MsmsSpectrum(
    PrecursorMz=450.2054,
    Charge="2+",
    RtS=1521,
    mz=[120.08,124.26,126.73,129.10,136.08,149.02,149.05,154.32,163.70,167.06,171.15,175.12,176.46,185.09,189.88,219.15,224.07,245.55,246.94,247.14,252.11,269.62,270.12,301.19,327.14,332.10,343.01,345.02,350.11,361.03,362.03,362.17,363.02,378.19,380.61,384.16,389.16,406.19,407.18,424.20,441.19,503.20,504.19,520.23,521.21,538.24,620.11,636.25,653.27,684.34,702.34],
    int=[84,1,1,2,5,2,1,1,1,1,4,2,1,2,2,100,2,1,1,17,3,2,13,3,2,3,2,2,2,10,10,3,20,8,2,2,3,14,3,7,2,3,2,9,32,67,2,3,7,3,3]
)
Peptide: FVDPGNHN
Estimated confidence: confident, 98%
Competing matches: -
Molecular formula: C39H54N12O13
Theoretical neutral mass: 898.3933 Da
Explained intensity: 73%
Bond coverage: 5 of 7
Protein's organism: Homo sapiens
Stretches of unproven order: F1-V2, H7-N8
Peak identities: imm F (120.08), a2 (219.15), b2 (247.14), y2-H2O (252.11), y5++ (269.62), y2 (270.12), y6++ (327.14), b3 (362.17), y3 (384.16), internal-PGNH (406.19), y4 (441.19), y5-NH3 (521.21), y5 (538.24), y6-NH3 (636.25), y6 (653.27)

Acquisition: Taxon: Homo sapiens. Fragmentation method: HCD.